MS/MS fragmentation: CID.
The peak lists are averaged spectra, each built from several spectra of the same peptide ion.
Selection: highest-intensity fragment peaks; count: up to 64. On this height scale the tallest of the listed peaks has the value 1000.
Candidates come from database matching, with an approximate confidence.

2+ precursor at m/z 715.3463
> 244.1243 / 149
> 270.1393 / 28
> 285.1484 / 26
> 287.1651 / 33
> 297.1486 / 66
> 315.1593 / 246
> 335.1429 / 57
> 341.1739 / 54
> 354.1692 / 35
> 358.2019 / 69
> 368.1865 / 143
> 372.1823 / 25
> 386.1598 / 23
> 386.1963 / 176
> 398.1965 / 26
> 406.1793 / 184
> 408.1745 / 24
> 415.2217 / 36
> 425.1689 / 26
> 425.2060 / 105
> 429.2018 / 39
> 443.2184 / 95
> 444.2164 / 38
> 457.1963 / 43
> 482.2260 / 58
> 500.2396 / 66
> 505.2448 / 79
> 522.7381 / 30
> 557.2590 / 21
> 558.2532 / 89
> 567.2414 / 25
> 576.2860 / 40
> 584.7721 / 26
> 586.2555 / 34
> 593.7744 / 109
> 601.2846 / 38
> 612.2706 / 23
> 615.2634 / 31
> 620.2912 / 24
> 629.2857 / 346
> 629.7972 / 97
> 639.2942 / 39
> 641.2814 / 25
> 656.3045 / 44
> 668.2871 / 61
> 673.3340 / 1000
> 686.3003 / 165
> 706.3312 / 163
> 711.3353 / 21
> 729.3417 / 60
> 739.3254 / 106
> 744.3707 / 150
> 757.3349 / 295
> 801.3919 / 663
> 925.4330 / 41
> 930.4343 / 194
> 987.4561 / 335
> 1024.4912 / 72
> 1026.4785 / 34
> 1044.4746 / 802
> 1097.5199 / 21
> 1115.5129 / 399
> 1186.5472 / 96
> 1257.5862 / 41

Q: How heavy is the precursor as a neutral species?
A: Applying (m/z − 1.00728) × 2 yields 1428.678 Da.

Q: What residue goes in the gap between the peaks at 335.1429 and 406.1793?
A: gap=71.0364; residue=alanine (A); residue mass=71.0371

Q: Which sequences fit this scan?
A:
- TAAAAGGEGAPAVAC(cam)R [99%]

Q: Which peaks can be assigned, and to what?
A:
m/z 673.3340: y(6)+
m/z 1044.4746: y(11)+
m/z 801.3919: y(8)+
m/z 1115.5129: y(12)+
m/z 629.2857: b(8)+
m/z 987.4561: y(10)+
m/z 757.3349: b(10)+
m/z 315.1593: b(4)+
m/z 930.4343: y(9)+
m/z 406.1793: y(3)+
m/z 386.1963: b(5)+
m/z 686.3003: b(9)+
m/z 706.3312: parent-H2O++
m/z 744.3707: y(7)+
m/z 244.1243: b(3)+
m/z 368.1865: b(5)-H2O+
m/z 593.7744: y(13)++
m/z 739.3254: b(10)-H2O+
m/z 425.2060: b(6)-H2O+
m/z 1186.5472: y(13)+
m/z 443.2184: b(6)+
m/z 558.2532: y(12)++
m/z 505.2448: y(4)+
m/z 1024.4912: b(13)+
m/z 358.2019: a(5)+
m/z 500.2396: b(7)+
m/z 297.1486: b(4)-H2O+
m/z 668.2871: b(9)-H2O+
m/z 729.3417: a(10)+
m/z 482.2260: b(7)-H2O+
m/z 335.1429: y(2)+
m/z 656.3045: y(6)-NH3+
m/z 1257.5862: y(14)+
m/z 925.4330: b(12)+
m/z 576.2860: y(5)+
m/z 444.2164: b(6)+ iso1
m/z 601.2846: a(8)+
m/z 415.2217: a(6)+
m/z 1026.4785: y(11)-H2O+
m/z 287.1651: a(4)+
m/z 522.7381: y(11)++
m/z 584.7721: y(13)-H2O++
m/z 285.1484: internal AAAA
m/z 620.2912: y(14)-H2O++
m/z 1097.5199: y(12)-H2O+

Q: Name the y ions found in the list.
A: y2, y3, y4, y5, y6, y7, y8, y9, y10, y11, y12, y13 and y14.